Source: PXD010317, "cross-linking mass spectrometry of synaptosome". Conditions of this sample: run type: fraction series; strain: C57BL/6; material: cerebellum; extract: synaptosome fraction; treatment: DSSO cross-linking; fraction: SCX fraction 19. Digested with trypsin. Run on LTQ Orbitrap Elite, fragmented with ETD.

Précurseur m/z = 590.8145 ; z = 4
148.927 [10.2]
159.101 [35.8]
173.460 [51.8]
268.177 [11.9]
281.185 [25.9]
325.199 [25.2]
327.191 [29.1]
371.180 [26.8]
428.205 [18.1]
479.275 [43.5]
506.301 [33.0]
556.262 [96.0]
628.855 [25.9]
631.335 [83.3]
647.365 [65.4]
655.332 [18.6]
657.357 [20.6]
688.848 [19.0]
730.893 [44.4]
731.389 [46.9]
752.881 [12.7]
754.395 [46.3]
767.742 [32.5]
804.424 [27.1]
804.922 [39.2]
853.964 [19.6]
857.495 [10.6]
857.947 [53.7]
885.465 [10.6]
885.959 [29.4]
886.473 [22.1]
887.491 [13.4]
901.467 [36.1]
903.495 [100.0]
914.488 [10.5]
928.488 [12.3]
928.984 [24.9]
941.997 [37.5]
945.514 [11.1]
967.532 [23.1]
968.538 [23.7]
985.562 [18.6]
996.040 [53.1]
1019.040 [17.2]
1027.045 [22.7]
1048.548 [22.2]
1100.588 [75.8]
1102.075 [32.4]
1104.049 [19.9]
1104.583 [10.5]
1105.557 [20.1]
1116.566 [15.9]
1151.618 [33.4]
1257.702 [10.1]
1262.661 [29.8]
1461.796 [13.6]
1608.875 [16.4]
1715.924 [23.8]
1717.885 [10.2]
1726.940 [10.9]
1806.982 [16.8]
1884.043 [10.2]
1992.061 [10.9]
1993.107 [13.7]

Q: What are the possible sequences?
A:
- LHGGPAPLPQDRGFFVVQGDPR: firm

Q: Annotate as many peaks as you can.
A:
c17(2+)	903.495
z5	556.262
z11(2+)	631.335
c11	1100.588
c7	647.365
z15(2+)	857.947
c19(2+)	996.040
c14(2+) isotope	731.389
z7	754.395
c14(2+)	730.893
c5	479.275
c15(2+) isotope	804.922
z17(2+)	941.997
z8	901.467
z1	159.101
c21(2+)	1102.075
z11+H	1262.661
c15(2+)	804.424
z3	371.180
c12(2+)	628.855
c3	325.199
c18(2+)	967.532
z9	1048.548
c13(2+)	657.357
z10	1105.557
c16(2+)	853.964
z12(2+)	688.848
z6	655.332
c10	985.562
z4	428.205
z19(2+)	1019.040
z13(2+)	752.881
c2	268.177
c9	857.495